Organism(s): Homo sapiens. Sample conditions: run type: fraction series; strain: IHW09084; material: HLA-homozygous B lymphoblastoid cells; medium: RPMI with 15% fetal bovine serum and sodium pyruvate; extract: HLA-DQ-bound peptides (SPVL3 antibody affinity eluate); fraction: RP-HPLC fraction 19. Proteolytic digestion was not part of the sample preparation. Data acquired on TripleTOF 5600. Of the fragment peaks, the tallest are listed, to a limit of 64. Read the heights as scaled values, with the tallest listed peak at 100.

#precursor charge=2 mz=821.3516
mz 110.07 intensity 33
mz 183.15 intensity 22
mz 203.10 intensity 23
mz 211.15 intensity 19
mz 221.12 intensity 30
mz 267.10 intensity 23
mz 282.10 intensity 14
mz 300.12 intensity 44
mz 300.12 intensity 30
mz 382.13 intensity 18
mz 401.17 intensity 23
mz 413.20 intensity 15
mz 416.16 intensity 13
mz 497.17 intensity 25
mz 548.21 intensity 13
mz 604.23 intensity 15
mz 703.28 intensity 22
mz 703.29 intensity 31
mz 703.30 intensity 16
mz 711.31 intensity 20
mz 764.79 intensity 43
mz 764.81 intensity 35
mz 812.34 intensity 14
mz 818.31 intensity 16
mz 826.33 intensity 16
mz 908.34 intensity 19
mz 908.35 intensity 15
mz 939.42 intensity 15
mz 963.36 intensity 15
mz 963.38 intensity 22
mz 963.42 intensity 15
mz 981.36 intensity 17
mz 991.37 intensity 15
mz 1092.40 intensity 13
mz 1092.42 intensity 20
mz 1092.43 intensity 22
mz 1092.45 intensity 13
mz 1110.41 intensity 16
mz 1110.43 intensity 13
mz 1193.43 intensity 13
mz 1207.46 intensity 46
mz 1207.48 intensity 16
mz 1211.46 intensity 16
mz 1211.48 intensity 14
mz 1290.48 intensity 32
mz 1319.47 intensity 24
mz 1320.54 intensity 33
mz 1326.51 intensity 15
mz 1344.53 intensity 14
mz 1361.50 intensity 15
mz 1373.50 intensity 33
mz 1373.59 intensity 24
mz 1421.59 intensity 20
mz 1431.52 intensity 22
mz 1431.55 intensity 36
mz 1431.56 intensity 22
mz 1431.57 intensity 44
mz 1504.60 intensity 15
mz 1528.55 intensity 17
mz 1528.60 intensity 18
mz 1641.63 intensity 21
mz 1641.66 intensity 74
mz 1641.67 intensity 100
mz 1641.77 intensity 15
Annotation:
mz,ion
110.07,H immonium
183.15,a(2)
203.10,y(2)-H2O
211.15,b(2)
221.12,y(2)
401.17,PSDT internal
413.20,b(4)
416.16,YDH internal
548.21,y(5)-H2O
703.29,y(6)
711.31,b(12)++
764.81,y(13)++
812.34,prec-H2O++
818.31,y(7)
939.42,b(8)
963.36,y(8)-H2O
981.36,y(8)
1110.43,y(9)-H2O
1211.48,y(10)-H2O
1320.54,b(11)
1326.51,y(11)-H2O
1344.53,y(11)
1421.59,b(12)
1431.56,y(12)
1504.60,b(13)-H2O
1528.60,y(13)
Shortlist:
  IPSDTFYDHEDTTT (prob. 99%)
Formula: C71H100N16O29 | Precursor mass error: +2.7 ppm | Taxon: Homo sapiens | Observed mass: 1640.689 Da